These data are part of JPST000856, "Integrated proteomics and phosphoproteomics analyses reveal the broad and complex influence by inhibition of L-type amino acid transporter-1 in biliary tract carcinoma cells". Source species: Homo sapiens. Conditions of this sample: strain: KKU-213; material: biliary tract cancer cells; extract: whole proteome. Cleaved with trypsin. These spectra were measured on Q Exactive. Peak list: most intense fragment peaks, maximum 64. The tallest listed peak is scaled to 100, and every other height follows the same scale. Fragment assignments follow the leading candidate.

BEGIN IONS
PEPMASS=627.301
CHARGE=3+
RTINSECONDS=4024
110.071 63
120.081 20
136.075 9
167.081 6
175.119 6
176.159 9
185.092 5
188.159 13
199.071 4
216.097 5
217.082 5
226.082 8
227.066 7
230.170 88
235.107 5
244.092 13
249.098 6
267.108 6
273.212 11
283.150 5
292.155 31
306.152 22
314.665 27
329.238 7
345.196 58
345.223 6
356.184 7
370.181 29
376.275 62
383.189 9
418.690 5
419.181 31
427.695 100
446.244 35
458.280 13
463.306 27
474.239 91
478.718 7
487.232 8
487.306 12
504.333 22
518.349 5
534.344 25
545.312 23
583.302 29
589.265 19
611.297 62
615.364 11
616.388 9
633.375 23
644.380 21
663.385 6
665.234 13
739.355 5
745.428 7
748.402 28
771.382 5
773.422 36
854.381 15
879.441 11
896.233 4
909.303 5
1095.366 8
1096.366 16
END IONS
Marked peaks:
* 376.275 = y(1)
* 504.333 = y(2)
* 633.375 = y(3)
* 748.402 = y(4)
* 879.441 = y(5)
* 345.196 = b(1)
* 474.239 = b(2)
* 611.297 = b(3)
* 306.152 = b(3)++
* 739.355 = b(4)
* 370.181 = b(4)++
* 854.381 = b(5)
* 427.695 = b(5)++
* 487.306 = y(2)-NH3
* 615.364 = y(3)-H2O
* 418.690 = b(5)-H2O++
* 419.181 = b(5)-NH3++
* 446.244 = a(2)
* 583.302 = a(3)
* 216.097 = internal QD-CO
* 244.092 = internal QD
* 249.098 = internal EH-H2O
* 267.108 = internal EH
* 110.071 = imm. H
* 120.081 = imm. F
* 230.170 = cleaved tag
Possible identities:
#1 (+229.16)-DEHQDFMDEQK(+229.16)	secure
Modifications: a TMT 6/10/11-plex tag on the N-terminus and a TMT 6/10/11-plex tag on K11
Elemental formula: C74[13C]8H124N18[15N]2O28S
Bonds covered: 10 of 10
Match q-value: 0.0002
Precursor neutral mass: 1878.881 Da
Order not fixed by the main ion series: none